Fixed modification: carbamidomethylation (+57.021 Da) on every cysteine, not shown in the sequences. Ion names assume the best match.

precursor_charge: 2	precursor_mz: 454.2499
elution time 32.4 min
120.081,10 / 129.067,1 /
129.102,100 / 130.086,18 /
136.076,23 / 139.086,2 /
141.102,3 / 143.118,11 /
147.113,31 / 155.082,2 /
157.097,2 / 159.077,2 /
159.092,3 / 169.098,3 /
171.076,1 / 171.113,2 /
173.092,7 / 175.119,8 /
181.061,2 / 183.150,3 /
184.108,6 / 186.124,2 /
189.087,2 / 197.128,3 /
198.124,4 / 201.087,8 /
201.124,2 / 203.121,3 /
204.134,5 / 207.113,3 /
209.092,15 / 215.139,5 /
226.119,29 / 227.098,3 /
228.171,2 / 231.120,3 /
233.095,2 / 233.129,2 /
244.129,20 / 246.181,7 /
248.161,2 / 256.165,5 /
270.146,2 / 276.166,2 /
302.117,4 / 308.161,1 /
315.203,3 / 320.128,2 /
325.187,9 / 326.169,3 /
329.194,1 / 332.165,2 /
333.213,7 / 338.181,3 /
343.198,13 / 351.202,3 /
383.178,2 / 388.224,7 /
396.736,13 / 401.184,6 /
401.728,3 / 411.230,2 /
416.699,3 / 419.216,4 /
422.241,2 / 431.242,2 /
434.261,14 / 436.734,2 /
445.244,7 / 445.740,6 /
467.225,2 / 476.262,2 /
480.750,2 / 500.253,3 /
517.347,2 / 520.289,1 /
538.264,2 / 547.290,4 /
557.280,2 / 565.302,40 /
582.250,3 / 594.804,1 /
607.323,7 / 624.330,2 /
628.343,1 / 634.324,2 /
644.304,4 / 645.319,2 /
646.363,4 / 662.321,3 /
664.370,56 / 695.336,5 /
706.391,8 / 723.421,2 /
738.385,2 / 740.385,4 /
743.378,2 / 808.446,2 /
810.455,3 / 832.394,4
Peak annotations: {"147.113": "y1", "246.181": "y2", "333.213": "y3", "434.261": "y4", "565.302": "y5", "664.370": "y6", "396.736": "y7^2+", "244.129": "b2", "343.198": "b3", "662.321": "b6", "129.102": "y1-H2O", "130.086": "y1-NH3", "228.171": "y2-H2O", "547.290": "y5-H2O", "646.363": "y6-H2O", "388.224": "y7-NH3^2+", "226.119": "b2-H2O", "325.187": "b3-H2O", "326.169": "b3-NH3", "557.280": "b5-H2O", "644.304": "b6-H2O", "743.378": "b7-H2O", "315.203": "a3", "634.324": "a6", "445.244": "precursor-H2O^2+", "445.740": "precursor-NH3^2+", "171.076": "internal TS-H2O", "189.087": "internal TS", "233.095": "internal MT", "302.117": "internal MTS-H2O", "320.128": "internal MTS", "332.165": "internal VMT"}
Rank 1: DKVMTSVK
Confidence: 99%
Molecular formula: C38H70N10O13S; Theoretical neutral mass: 906.4845 Da; Precursor error: +0.9 ppm; Intensity explained: 62%; Cleavages seen: 7 of 7; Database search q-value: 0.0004; Organism: Dicentrarchus labrax; Precursor neutral mass: 906.485 Da; Peptide ends: one end was not made by the enzyme; Order not shown by the fragments: none

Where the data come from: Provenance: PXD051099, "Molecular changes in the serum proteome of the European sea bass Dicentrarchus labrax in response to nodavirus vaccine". Species: Dicentrarchus labrax. Experimental condition: material: blood serum. The peptides result from digestion with trypsin. The measurements were made on Orbitrap Exploris 480.